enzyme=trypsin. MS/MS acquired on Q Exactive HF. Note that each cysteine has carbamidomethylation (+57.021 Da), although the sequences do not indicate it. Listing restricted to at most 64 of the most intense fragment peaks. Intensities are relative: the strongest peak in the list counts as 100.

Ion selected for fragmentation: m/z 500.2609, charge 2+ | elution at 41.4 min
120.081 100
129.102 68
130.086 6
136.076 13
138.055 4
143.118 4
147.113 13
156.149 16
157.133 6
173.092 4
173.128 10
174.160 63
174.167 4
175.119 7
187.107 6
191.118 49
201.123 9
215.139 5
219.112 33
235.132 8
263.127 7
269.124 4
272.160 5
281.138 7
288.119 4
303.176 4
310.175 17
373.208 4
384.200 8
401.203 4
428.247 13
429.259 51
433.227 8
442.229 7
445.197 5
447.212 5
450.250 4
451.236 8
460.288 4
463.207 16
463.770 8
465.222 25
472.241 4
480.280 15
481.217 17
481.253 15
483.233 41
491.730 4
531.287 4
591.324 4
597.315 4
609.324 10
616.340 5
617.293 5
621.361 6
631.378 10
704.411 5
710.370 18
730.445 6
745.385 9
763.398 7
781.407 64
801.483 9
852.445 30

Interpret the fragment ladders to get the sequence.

The 2+ precursor at m/z 500.2609 corresponds to a neutral mass of 998.507 Da.

The y ions, taken from the C-terminus, build up from water plus a proton (19.018):
y1 147.113: +128.095 = K
y2 310.175: +163.062 = Y
y4 480.280: +170.105 = maybe A + V, or G + L/I; order not shown
y5 609.324: +129.044 = E
y6 710.370: +101.046 = T
y7 781.407: +71.037 = A
y8 852.445: +71.038 = A
Subtract the last y ion from the whole peptide (MH+): 147.07 = F

Result: FAATE[170.105]YK, incomplete where a mass is shown.

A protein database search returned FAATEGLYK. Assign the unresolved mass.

The gap of 170.105 is GL, calculated 170.106.
Total: 998.507 Da calculated, 998.507 Da from the precursor.

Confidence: 0.99
Matched peaks: 147.113 -> y1, 310.175 -> y2, 480.280 -> y4, 609.324 -> y5, 710.370 -> y6, 781.407 -> y7, 852.445 -> y8, 219.112 -> b2, 129.102 -> y1-H2O, 130.086 -> y1-NH3, 763.398 -> y7-H2O, 191.118 -> a2, 173.092 -> int(AT), 288.119 -> int(TEG), 401.203 -> int(TEGL), 120.081 -> imm(F), 136.076 -> imm(Y)